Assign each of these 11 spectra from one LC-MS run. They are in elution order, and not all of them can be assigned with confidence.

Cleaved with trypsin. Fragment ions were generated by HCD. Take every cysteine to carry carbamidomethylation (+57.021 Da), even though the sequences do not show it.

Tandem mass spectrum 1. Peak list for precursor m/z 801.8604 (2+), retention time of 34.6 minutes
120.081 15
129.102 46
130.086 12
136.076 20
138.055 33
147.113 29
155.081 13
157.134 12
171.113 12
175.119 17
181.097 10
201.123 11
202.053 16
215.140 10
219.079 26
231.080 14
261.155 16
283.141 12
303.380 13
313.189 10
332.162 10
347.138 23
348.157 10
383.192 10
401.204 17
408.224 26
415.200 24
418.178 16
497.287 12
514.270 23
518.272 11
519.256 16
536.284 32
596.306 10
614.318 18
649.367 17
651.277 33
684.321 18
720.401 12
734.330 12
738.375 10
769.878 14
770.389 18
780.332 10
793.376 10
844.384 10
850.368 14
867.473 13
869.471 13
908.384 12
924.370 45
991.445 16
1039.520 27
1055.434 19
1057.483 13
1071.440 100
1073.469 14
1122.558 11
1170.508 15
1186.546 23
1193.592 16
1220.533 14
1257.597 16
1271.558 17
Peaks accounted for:
y1 +R: 175.119
y5: 651.277
y8 +GSE: 924.370
y9 +F: 1071.440
y10 +V: 1170.508
y11 +T: 1271.558
b3 +ALM[Oxidation]: 332.162
b4-H2O: 415.200
b5-H2O: 514.270
a2: 157.134
M[Oxidation]TV internal: 348.157
immonium F: 120.081
Peptide: ALM[Oxidation]TVFGSEPDM[Dioxidation]TR (confidence 0.85); something else (confidence 0.15)

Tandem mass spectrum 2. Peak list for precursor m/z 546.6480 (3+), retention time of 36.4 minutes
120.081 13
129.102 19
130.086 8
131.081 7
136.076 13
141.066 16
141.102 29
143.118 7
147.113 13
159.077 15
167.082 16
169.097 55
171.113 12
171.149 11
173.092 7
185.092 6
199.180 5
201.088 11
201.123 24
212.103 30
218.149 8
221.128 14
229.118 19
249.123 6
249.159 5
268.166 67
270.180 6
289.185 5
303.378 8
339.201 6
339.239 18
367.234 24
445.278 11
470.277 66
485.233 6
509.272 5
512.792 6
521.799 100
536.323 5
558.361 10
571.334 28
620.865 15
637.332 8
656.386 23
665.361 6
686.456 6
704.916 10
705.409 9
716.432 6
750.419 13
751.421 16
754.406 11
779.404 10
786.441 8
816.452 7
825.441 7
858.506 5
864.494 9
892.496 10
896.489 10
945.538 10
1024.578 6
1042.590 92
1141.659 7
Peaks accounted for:
y1 +K: 147.113
y2 +A: 218.149
y3 +A: 289.185
y5 +GV: 445.278
y6 +I: 558.361
y7 +K: 686.456
y9 +GD: 858.506
y10 +S: 945.538
y11 +P: 1042.590
y11^2: 521.799
y12 +V: 1141.659
y12^2: 571.334
y13^2 +V: 620.865
y14^2 +A: 656.386
y15^2 +P: 704.916
y15^3: 470.277
b2 +AS: 159.077
y1-H2O: 129.102
y1-NH3: 130.086
y2-NH3: 201.123
y11-H2O: 1024.578
y11-H2O^2: 512.792
b2-H2O: 141.066
b3-H2O: 212.103
a2: 131.081
AP-CO internal: 141.102
AV-CO internal: 143.118
PS-H2O internal: 167.082
AP internal: 169.097
AV internal: 171.113
PS internal: 185.092
PAV internal: 268.166
AVV internal: 270.180
APAV internal: 339.201
PAVV internal: 367.234
PSGDK internal: 485.233
Peptide: ASAPAVVPSGDKIGVAAK (confidence 0.99)

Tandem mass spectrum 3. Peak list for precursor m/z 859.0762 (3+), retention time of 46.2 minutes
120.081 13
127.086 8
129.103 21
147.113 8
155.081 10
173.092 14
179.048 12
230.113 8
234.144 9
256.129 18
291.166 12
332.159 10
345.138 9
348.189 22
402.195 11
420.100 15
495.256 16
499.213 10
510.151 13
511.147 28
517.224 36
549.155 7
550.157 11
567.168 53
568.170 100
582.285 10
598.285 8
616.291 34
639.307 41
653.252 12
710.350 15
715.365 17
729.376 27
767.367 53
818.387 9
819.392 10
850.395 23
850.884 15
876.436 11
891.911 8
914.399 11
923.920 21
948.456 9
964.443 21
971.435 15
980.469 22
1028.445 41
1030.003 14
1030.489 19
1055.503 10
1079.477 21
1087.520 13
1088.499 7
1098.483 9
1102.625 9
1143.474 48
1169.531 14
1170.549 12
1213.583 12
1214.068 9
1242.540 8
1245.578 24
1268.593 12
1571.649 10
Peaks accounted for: none
Peptide: unidentified

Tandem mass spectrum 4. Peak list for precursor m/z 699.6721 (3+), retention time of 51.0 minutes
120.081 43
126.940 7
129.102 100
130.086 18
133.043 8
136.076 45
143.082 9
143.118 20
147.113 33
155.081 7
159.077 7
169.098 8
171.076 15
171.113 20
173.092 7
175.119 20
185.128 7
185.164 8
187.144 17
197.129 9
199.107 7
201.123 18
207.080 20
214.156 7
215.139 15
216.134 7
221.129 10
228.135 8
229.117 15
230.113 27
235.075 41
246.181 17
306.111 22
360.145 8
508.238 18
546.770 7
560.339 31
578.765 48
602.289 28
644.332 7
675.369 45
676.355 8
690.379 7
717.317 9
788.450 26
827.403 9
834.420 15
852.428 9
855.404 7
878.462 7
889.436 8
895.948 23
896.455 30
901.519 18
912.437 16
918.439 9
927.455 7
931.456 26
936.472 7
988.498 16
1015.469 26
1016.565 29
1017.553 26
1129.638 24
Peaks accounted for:
y1 +K: 147.113
y2 +V: 246.181
y6: 560.339
y7 +D: 675.369
y8 +L: 788.450
y9 +L: 901.519
y10 +D: 1016.565
y11 +I: 1129.638
y16^2: 852.428
y17^2 +S: 895.948
y18^2 +A: 931.456
b2 +M[Oxidation]S: 235.075
b3 +A: 306.111
y1-H2O: 129.102
y1-NH3: 130.086
b2-CH4SO: 171.076
a2: 207.080
y17^2 isotope: 896.455
Peptide: M[Oxidation]SASDEDSKIDLLDGASVVK isolated at M+1 (confidence 0.99)

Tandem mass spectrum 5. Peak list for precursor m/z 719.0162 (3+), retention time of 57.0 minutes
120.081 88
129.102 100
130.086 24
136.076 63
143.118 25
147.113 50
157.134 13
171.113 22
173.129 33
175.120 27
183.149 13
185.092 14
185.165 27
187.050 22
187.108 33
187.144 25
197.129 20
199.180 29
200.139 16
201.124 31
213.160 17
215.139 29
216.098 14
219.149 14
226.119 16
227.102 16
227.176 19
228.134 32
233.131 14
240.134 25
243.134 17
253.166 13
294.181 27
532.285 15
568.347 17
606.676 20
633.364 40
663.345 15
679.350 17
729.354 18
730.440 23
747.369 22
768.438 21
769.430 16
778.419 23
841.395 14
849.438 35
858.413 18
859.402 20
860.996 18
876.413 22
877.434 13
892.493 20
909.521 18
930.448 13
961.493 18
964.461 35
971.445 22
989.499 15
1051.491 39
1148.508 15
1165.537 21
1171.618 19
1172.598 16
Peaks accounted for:
y1 +K: 147.113
y2 +F: 294.181
y5 +PEL: 633.364
y7 +ES: 849.438
y8 +D: 964.461
y9 +S: 1051.491
y10 +N: 1165.537
b6: 747.369
b7 +E: 876.413
b8 +L: 989.499
y1-H2O: 129.102
y1-NH3: 130.086
y10-NH3: 1148.508
b2-H2O: 240.134
b6-H2O: 729.354
b7-H2O: 858.413
immonium F: 120.081
Peptide: EKFDNIELNSDESPELFK isolated at M+1 (confidence 0.99)

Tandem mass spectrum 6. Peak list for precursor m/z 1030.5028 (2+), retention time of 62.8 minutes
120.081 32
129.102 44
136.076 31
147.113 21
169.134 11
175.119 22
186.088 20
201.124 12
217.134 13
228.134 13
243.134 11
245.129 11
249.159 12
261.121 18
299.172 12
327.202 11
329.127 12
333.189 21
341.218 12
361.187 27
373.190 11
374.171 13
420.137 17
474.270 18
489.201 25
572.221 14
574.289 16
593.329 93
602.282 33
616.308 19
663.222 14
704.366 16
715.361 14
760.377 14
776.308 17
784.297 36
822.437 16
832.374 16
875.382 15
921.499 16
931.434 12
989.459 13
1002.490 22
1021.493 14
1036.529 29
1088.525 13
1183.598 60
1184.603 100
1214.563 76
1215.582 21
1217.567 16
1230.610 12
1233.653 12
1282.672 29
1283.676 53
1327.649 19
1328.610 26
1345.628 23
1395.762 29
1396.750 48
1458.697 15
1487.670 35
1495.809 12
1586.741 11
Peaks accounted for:
y1 +K: 147.113
y5: 593.329
y7 +TQ: 822.437
y8 +V: 921.499
y9 +D: 1036.529
y10 +F: 1183.598
y11 +V: 1282.672
y12 +L: 1395.762
b6: 663.222
b7 +L: 776.308
b8 +V: 875.382
y1-H2O: 129.102
y6-NH3: 704.366
CVL internal: 373.190
CCV internal: 420.137
immonium F: 120.081
y10 isotope: 1184.603
y11 isotope: 1283.676
Peptide: GADCCVLVFDVTQPTTFK isolated at M+2 (confidence 0.90)

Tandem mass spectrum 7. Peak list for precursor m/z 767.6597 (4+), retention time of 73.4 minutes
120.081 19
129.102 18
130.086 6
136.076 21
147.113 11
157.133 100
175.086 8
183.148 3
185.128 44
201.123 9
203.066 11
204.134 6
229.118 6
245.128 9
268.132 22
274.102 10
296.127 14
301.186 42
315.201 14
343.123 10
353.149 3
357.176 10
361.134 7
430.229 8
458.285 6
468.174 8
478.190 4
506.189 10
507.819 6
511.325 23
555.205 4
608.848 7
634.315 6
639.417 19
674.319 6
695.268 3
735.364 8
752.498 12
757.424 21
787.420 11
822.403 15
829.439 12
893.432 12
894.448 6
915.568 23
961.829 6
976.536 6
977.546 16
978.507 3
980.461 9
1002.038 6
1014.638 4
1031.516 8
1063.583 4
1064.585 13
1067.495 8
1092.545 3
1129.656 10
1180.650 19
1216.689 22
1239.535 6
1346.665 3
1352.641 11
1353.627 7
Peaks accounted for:
y1 +K: 147.113
y2 +G: 204.134
y3 +P: 301.186
y5 +PL: 511.325
y6 +K: 639.417
y7 +L: 752.498
y8 +Y: 915.568
y8^2: 458.285
y9 +V: 1014.638
y9^2: 507.819
y10 +D: 1129.656
y11 +S: 1216.689
y11^2: 608.848
y17^2: 1002.038
y20^2 +PFI: 1180.650
y25^3: 961.829
b2 +AL: 185.128
y1-H2O: 129.102
y1-NH3: 130.086
y13-H2O^2: 757.424
a2: 157.133
LS internal: 201.123
SD internal: 203.066
DI internal: 229.118
PF internal: 245.128
SDA internal: 274.102
SDAS internal: 361.134
immonium F: 120.081
immonium Y: 136.076
Peptide: ALSDASYPFIKDIDW[Oxidation]LSDVYLKPLPGK (confidence 0.65); something else (confidence 0.35)

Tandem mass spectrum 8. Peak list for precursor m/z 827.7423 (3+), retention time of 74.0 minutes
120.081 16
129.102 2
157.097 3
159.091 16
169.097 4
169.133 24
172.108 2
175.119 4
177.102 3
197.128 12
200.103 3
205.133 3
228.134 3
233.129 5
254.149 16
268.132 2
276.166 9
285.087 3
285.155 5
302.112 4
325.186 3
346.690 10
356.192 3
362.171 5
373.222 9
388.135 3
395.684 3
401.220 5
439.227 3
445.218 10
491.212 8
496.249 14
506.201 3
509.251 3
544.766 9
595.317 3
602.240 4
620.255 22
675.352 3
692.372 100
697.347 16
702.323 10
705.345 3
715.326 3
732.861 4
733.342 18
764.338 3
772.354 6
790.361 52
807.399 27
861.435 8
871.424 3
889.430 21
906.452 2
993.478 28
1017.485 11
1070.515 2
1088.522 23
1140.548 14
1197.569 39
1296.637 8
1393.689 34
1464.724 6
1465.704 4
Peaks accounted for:
y1 +R: 175.119
y2 +T: 276.166
y3 +Y: 439.227
y4 +G: 496.249
y5 +V: 595.317
y6 +P: 692.372
y6^2: 346.690
y7 +D: 807.399
y8 +W: 993.478
y9 +F: 1140.548
y10 +G: 1197.569
y11 +V: 1296.637
y12 +P: 1393.689
y12^2: 697.347
y13 +A: 1464.724
y13^2: 732.861
b3 +AFE[Methyl]: 362.171
b4 +E: 491.212
b5 +E: 620.255
b6 +L: 733.342
b7 +G: 790.361
b8 +V: 889.430
b9 +Q: 1017.485
b10 +A: 1088.522
b5-H2O: 602.240
b6-H2O: 715.326
b7-H2O: 772.354
b8-H2O: 871.424
b10-H2O: 1070.515
a6: 705.345
a8: 861.435
GV-CO internal: 129.102
GV internal: 157.097
AP internal: 169.097
PV-CO internal: 169.133
QA-CO internal: 172.108
PV internal: 197.128
QA internal: 200.103
VQ internal: 228.134
PVG internal: 254.149
GVQ internal: 285.155
WD internal: 302.112
APVG internal: 325.186
GVQA internal: 356.192
PVGF internal: 401.220
GFWD internal: 506.201
PVGFWD internal: 702.323
immonium F: 120.081
immonium W: 159.091
Peptide: AFE[Methyl]EELGVQAPVGFWDPVGYTR (confidence 0.40); something else (confidence 0.60)

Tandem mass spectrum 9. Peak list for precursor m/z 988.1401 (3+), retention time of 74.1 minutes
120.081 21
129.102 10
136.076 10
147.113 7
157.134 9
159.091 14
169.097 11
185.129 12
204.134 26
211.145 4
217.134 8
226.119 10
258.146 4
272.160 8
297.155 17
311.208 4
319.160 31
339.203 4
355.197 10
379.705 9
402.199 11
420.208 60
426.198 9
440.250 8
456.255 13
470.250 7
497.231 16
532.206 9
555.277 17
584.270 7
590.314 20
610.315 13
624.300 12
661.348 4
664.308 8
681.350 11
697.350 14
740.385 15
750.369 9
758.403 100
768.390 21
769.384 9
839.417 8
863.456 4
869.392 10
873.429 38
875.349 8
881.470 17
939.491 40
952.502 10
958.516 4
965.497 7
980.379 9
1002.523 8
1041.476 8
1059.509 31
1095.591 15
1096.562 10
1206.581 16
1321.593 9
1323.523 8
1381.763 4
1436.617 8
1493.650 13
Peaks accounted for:
y1 +K: 147.113
y2 +G: 204.134
y3 +N[Deamidated]: 319.160
y4 +T: 420.208
y6 +GI: 590.314
y7 +A: 661.348
y8 +P: 758.403
y8^2: 379.705
y9 +D: 873.429
y10 +W: 1059.509
y11 +F: 1206.581
y12 +D: 1321.593
y14 +GD: 1493.650
y16^2 +PF: 869.392
b2 +AL: 185.129
b3 +S: 272.160
b5 +PA: 440.250
b7 +QE: 697.350
b8 +A: 768.390
b9 +I: 881.470
b10 +A: 952.502
y1-H2O: 129.102
y4-H2O: 402.199
y5-H2O^2: 258.146
y8-H2O: 740.385
b9-H2O: 863.456
a2: 157.134
PA internal: 169.097
PAG internal: 226.119
PAQ internal: 297.155
PAGI internal: 339.203
PAQE internal: 426.198
PAQEA internal: 497.231
PFGDD internal: 532.206
PAGITN[Deamidated] internal: 555.277
PAQEAI internal: 610.315
immonium F: 120.081
immonium W: 159.091
Peptide: ALSPAQEAIAGTGGPFGDDFWDPAGITN[Deamidated]GK isolated at M+1 (confidence 0.90)

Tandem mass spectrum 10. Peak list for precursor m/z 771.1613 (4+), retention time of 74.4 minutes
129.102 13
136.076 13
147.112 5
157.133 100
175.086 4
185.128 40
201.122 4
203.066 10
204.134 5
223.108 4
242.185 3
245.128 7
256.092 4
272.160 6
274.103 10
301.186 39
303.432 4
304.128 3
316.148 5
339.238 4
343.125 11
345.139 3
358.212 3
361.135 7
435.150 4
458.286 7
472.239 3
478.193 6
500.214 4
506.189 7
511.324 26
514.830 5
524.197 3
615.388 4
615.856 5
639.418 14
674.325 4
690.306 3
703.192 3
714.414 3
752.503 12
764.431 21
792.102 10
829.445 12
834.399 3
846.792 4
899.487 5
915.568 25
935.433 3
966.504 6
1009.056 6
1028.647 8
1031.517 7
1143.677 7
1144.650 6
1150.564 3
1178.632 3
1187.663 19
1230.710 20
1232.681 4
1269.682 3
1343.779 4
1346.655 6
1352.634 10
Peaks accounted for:
y1 +K: 147.112
y2 +G: 204.134
y3 +P: 301.186
y5 +PL: 511.324
y6 +K: 639.418
y7 +L: 752.503
y8 +Y: 915.568
y8^2: 458.286
y9 +I: 1028.647
y9^2: 514.830
y10 +D: 1143.677
y11 +S: 1230.710
y11^2: 615.856
y12 +L: 1343.779
y17^2: 1009.056
y20^2 +PFI: 1187.663
y20^3: 792.102
y25^3: 966.504
b2 +AL: 185.128
b3 +S: 272.160
y1-H2O: 129.102
y13-H2O^2: 764.431
b7-H2O: 690.306
a2: 157.133
LS internal: 201.122
SD internal: 203.066
IK internal: 242.185
PF internal: 245.128
SDA-H2O internal: 256.092
SDA internal: 274.103
LSD internal: 316.148
LKP internal: 339.238
PFI internal: 358.212
SDAS internal: 361.135
KDID internal: 472.239
PFIKDI internal: 714.414
immonium Y: 136.076
Peptide: ALSDASYPFIKDIDW[Oxidation]LSDIYLKPLPGK (confidence 0.65); something else (confidence 0.35)

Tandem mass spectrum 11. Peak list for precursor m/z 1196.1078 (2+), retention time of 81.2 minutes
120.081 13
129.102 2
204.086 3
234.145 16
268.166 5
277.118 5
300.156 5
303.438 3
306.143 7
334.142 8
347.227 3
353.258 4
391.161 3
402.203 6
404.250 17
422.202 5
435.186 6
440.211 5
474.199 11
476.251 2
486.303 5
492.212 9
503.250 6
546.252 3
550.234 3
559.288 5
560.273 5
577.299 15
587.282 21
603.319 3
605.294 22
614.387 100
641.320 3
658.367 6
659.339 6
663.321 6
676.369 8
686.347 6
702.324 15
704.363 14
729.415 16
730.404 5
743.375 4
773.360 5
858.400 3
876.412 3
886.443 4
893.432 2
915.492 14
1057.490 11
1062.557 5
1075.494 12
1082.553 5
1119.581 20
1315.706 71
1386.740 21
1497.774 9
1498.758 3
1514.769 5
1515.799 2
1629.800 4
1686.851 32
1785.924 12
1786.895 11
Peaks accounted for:
y2 +SK: 234.145
y3 +L: 347.227
y4 +G: 404.250
y6 +PL: 614.387
y7 +D: 729.415
y8 +W: 915.492
y9 +F: 1062.557
y10 +G: 1119.581
y12 +PV: 1315.706
y13 +A: 1386.740
y16 +GDQ: 1686.851
y17 +V: 1785.924
b3 +TGF: 306.143
b4 +E: 435.186
b5 +G: 492.212
b6 +L: 605.294
b7 +V: 704.363
b9 +GD: 876.412
b11 +QA: 1075.494
y1-H2O: 129.102
y14-NH3: 1497.774
b5-H2O: 474.199
b6-H2O: 587.282
b7-H2O: 686.347
b8-H2O: 743.375
b9-H2O: 858.400
b11-H2O: 1057.490
a6: 577.299
a7: 676.369
APV internal: 268.166
FE internal: 277.118
EGL internal: 300.156
GFE internal: 334.142
GFEG internal: 391.161
PVGFWD internal: 702.324
immonium F: 120.081
Peptide: TGFEGLVGDQAPVGFWDPLGLSK isolated at M+1 (confidence 0.99)